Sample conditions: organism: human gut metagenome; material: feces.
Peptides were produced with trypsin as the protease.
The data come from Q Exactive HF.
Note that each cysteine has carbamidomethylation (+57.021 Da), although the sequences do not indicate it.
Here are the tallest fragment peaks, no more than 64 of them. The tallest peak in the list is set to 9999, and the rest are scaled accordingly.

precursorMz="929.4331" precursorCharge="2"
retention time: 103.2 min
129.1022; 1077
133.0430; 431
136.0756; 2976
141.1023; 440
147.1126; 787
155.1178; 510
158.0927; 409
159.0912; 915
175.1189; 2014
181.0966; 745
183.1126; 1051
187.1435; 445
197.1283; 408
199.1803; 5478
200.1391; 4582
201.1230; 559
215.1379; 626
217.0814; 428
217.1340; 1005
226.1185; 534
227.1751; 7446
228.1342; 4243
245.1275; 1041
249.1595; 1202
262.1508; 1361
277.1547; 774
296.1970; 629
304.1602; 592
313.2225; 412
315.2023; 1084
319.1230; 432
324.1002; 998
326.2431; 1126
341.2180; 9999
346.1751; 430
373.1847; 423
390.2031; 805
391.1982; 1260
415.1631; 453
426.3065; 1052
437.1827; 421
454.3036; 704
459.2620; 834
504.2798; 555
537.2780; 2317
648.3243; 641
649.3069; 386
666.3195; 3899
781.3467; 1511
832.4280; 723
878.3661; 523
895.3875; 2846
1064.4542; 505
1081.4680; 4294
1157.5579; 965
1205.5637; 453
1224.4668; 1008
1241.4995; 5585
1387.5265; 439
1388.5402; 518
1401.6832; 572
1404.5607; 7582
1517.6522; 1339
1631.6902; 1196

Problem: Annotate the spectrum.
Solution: 175.12 y1+, 262.15 y2+, 537.28 y4+, 666.32 y5+, 781.35 y6+, 895.39 y7+, 1081.47 y8+, 1241.50 y9+, 1404.56 y10+, 1517.65 y11+, 1631.69 y12+, 227.18 b2+, 341.22 b3+, 454.30 b4+, 158.09 y1-NH3+, 245.13 y2-NH3+, 373.18 y3-NH3+, 878.37 y7-NH3+, 1224.47 y9-NH3+, 1387.53 y10-NH3+, 199.18 a2+, 313.22 a3+, 426.31 a4+, 200.14 internal-LN-CO, 228.13 internal-LN, 249.16 internal-IY-CO, 277.15 internal-IY, 324.10 internal-YC, 391.20 internal-NIY, 437.18 internal-IYC, 504.28 internal-LNIY, 133.04 imm C(cam), 136.08 imm Y, 159.09 imm W, 1388.54 y10-NH3+ iso1

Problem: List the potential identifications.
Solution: ILNIYCWNDEFQSR
Confidence in the match: 99%

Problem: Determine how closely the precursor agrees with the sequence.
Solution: We calculate m/z 929.4331, so the error is 0.0 ppm.